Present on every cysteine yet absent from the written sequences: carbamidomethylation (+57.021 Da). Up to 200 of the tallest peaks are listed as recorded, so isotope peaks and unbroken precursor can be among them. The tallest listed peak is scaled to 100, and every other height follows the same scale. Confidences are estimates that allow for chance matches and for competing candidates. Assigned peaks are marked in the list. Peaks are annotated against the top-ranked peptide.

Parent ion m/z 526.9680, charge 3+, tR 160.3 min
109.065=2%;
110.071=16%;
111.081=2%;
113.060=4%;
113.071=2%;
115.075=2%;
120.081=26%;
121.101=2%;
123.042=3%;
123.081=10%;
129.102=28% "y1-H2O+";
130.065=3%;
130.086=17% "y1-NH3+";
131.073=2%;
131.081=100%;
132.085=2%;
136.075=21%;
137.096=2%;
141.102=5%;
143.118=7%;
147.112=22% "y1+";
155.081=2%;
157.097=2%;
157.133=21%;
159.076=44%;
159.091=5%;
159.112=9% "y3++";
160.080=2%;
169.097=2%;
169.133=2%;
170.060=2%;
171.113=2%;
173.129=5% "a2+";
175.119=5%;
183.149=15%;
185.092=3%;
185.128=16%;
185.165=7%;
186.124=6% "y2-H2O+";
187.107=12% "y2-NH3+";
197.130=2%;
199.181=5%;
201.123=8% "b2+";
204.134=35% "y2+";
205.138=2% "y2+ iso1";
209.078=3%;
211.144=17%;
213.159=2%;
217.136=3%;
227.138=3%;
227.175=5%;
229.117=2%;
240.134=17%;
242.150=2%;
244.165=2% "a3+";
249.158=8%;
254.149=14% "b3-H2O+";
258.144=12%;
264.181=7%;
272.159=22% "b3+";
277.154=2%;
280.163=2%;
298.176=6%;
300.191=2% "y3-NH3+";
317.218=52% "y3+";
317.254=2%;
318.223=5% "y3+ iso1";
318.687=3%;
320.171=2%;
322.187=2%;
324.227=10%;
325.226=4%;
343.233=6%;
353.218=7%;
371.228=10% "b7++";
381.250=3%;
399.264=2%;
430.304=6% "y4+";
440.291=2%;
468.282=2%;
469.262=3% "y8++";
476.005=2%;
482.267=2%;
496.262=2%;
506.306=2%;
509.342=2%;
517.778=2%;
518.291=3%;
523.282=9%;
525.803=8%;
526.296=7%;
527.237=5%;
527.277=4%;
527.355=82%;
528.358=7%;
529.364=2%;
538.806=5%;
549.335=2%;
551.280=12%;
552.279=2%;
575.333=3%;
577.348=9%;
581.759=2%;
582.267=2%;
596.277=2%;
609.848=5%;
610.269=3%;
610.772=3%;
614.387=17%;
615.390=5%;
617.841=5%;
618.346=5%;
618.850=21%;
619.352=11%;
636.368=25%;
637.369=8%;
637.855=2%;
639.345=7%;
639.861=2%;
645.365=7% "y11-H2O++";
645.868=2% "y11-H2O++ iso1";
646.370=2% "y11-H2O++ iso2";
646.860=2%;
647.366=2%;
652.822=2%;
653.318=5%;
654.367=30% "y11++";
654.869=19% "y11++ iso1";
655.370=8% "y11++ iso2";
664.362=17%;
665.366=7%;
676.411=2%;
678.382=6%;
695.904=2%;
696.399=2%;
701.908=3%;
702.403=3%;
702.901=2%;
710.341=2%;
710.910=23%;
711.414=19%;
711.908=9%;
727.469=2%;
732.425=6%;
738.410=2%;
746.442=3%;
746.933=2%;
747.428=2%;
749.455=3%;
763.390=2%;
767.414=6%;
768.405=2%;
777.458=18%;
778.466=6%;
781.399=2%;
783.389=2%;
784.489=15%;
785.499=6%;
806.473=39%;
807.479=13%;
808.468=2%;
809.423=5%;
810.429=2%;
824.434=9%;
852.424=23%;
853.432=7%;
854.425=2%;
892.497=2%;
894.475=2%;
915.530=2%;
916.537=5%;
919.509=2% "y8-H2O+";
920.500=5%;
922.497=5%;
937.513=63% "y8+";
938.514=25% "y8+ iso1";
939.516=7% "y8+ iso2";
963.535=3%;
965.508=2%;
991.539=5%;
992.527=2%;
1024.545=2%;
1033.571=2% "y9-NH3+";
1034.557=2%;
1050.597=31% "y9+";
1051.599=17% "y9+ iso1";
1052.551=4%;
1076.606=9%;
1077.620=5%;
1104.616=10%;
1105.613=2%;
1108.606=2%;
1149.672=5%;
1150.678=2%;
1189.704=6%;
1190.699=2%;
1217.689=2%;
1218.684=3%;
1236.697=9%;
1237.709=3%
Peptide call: TVARTIVLQEIIGK and a calcium ion in place of two protons (+37.947 Da), position not fixed by the fragments
Assignment confidence: 0.90
From protein: Activin receptor type-1B (Acvr1b, Q61271)
Protein positions: 202-215
Protein's organism: Mus musculus

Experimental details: Biological source: Mus musculus. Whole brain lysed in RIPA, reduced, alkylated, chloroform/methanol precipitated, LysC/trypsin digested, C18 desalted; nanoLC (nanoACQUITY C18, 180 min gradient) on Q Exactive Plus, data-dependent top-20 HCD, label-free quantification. Recorded for this sample: material: whole brain; genotype: microglia-specific Grb2 knockout (Cx3cr1-Cre Grb2 fl/fl); health: hydrocephalus. Cleavage enzyme: trypsin. Fragmentation by HCD; spectra measured on Q Exactive Plus.